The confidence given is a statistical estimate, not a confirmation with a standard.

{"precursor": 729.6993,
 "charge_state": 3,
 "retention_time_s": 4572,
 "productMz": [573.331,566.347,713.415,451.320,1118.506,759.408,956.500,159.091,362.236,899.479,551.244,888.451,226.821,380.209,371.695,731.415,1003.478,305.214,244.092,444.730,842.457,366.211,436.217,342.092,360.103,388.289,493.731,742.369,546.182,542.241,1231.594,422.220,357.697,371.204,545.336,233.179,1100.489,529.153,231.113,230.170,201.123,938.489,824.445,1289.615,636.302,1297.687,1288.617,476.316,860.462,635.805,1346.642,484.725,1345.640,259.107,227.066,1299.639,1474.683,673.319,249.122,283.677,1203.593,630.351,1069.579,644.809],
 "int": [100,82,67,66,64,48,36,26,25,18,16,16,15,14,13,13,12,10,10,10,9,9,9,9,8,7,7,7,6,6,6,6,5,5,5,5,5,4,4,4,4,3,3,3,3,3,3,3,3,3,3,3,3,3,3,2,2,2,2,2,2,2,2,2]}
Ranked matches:
* (tmtpro)-GPNWEDDLGGEFDK(tmtpro), 0.99
Elemental formula: C85[13C]14H145N19[15N]4O32 | Calculated mass: 2186.0777 Da | Error: -0.7 ppm | Bonds covered: 12 of 13 | Order not fixed by the main ion series: P2-N3
What each peak is: y1 (451.320) | y2 (566.347) | y2++ (283.677) | y3 (713.415) | y4 (842.457) | y5 (899.479) | y6 (956.500) | y7 (1069.579) | y9 (1299.639) | b1 (362.236) | b3 (573.331) | b4 (759.408) | b5 (888.451) | b6 (1003.478) | b7 (1118.506) | b8 (1231.594) | b9 (1288.617) | b10 (1345.640) | b11 (1474.683) | y4-H2O (824.445) | y6-H2O (938.489) | b7-H2O (1100.489) | a3 (545.336) | a4 (731.415) | a5 (860.462) | a8 (1203.593) | int(GGE) (244.092) | int(EDD-H2O) (342.092) | int(EDD) (360.103) | int(WEDD) (546.182) | W immonium (159.091) | intact tag (305.214) | b9 M+1 (1289.615) | b10 M+1 (1346.642)

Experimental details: Proteins were subjected to digestion with trypsin. Mass spectrometer used: Orbitrap Fusion Lumos.